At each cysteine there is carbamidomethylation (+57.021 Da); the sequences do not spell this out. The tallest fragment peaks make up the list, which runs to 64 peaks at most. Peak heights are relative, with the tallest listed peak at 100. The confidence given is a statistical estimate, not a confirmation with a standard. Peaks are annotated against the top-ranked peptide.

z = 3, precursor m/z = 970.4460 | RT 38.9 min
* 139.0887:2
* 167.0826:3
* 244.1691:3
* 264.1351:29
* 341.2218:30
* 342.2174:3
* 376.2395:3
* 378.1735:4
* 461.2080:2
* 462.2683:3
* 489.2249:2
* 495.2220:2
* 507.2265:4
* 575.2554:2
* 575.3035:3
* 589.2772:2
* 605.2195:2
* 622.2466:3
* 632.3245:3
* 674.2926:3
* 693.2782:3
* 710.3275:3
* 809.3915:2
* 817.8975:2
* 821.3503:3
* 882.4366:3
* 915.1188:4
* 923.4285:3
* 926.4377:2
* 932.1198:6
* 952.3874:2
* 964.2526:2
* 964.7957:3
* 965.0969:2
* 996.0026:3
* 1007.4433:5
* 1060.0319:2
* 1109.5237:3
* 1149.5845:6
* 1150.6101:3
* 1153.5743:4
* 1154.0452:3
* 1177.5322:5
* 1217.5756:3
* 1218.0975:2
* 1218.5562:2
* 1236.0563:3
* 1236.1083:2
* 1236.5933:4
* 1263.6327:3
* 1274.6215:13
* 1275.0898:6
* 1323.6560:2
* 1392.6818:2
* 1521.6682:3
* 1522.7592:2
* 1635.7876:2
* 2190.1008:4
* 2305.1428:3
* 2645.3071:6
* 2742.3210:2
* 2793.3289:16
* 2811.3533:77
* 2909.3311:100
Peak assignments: b2-H3PO4 at 167.0826, y2 at 244.1691, b3-H3PO4 at 264.1351, y3 at 341.2218, b4-H3PO4 at 378.1735, b5-H3PO4 at 507.2265, y11++ at 575.3035, b6-H3PO4 at 622.2466, y12++ at 632.3245, b7-H3PO4 at 693.2782, y15-NH3++ at 809.3915, y15++ at 817.8975, b8-H3PO4 at 821.3503, y19++ at 996.0026, b10-H3PO4 at 1007.4433, y20++ at 1060.0319, y11 at 1149.5845, b12-H3PO4 at 1177.5322, y23++ at 1217.5756, b24-H3PO4++ at 1236.0563, y12 at 1263.6327, y24++ at 1274.6215, y13 at 1392.6818, y21 at 2190.1008, y22 at 2305.1428, y25 at 2645.3071, y26 at 2742.3210, precursor at 2909.3311
First choice: S[Phospho]PPNEDAQSVAVLEENPTGHSETVPPK
Probability correct: 0.99
Calculated mass: 2908.3128 Da
Share of listed intensity explained: 57%
Bond coverage: 14 of 26
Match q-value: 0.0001
Residues whose order the peaks leave open: S9-V12, L13-E14, P17-V24, P26-K27

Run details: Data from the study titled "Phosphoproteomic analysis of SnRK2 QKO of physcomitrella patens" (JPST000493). Sample conditions: organism: Physcomitrella patens. Proteolysis was carried out with trypsin. The mass spectrometer was TripleTOF 5600.